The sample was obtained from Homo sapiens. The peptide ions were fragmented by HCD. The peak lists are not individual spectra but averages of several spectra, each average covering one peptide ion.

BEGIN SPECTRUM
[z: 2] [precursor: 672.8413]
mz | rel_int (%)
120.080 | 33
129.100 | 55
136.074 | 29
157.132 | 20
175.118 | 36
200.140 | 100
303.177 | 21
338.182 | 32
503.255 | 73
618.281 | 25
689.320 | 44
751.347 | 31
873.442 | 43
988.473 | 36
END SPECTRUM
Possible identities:
- ASLEAAIADAEQR (70%)
- AGLETAIADAEQR (20%)
Labelled peaks for the leading candidate: 175.12 is y1, 303.18 is y2, 503.26 is y4, 618.28 is y5, 689.32 is y6, 873.44 is y8